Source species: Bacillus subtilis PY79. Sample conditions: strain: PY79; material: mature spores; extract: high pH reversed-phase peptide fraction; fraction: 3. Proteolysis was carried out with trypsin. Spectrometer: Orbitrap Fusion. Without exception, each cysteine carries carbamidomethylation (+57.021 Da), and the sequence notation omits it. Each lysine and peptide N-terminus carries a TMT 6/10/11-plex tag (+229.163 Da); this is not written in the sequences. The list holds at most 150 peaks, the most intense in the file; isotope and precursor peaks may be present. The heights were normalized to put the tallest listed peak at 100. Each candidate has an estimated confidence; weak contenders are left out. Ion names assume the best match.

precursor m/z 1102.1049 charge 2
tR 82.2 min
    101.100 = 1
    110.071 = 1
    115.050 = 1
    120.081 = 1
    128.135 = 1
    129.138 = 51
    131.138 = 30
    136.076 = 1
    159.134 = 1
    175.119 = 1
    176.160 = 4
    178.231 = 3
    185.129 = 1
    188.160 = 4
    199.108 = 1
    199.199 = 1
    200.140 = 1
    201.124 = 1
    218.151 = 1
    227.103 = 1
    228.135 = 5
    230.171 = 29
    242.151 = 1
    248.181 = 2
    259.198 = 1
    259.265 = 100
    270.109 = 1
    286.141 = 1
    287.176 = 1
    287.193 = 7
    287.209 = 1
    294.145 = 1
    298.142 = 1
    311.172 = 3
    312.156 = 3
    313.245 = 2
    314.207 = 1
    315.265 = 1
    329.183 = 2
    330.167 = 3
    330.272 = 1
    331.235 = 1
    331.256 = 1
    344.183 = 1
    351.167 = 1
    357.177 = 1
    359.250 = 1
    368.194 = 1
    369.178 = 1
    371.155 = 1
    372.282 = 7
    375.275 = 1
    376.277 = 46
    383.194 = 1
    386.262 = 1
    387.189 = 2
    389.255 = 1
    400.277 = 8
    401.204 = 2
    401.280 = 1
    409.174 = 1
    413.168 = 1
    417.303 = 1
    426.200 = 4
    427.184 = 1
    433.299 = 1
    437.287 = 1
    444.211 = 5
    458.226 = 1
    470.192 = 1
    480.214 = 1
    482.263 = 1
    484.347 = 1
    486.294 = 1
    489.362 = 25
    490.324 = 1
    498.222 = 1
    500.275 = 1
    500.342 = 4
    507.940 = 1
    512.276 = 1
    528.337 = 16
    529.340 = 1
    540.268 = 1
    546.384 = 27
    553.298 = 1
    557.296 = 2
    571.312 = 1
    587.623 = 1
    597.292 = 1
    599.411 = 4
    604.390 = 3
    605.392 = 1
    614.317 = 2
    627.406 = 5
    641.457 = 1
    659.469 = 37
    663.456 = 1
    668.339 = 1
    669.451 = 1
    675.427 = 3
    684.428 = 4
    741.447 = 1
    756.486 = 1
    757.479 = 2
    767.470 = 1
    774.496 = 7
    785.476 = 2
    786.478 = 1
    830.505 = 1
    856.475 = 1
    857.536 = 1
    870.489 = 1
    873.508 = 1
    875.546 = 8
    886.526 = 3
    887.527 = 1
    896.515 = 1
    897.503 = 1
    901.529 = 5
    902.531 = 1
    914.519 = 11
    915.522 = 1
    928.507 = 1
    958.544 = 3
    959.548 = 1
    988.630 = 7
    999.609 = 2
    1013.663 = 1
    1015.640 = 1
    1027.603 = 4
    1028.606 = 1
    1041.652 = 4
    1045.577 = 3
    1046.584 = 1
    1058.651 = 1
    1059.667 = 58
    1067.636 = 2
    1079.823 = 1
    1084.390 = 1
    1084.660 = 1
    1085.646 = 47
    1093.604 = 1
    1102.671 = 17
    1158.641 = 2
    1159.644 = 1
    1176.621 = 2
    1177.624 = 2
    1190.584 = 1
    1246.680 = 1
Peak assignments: y1 = 376.28, y2 = 489.36, y3 = 604.39, y4 = 675.43, y6 = 901.53, y7 = 958.54, y8 = 1045.58, y9 = 1176.62, b1 = 287.19, b2 = 400.28, b3 = 528.34, b4 = 627.41, b5 = 684.43, b6 = 785.48, b7 = 914.52, b8 = 1027.60, b9 = 1158.64, y1-NH3 = 359.25, b6-H2O = 767.47, b7-H2O = 896.52, a1 = 259.20, a2 = 372.28, a3 = 500.34, a4 = 599.41, a6 = 757.48, a7 = 886.53, a8 = 999.61, parent-NH3(2+) = 1093.60, int PEA = 298.14, int TEI = 344.18, int VGTE = 387.19, int GTEI = 401.20, int PEAD = 413.17, tag ion = 230.17, reporter = 128.14, reporter = 129.14, reporter = 131.14, b2+i = 401.28, b3+i = 529.34, y3+i = 605.39, b6+i = 786.48, a7+i = 887.53, y6+i = 902.53, b7+i = 915.52, y7+i = 959.55, b8+i = 1028.61, y8+i = 1046.58, b9+i = 1159.64, y9+i = 1177.62
Suggested sequence: GIQVGTEIMSGPEADIK
Certainty: 0.99
Modified residues: only the fixed ones; Molecular formula: C90[13C]8H165N21[15N]2O31S; Error: -0.9 ppm; Intensity explained: 42%; Bond coverage: 15 of 16; Source protein: Large ribosomal subunit protein uL2 (rplB, P42919); Residues: 109-125; Neutral mass: 2202.195 Da; Order taken from the database: P12-E13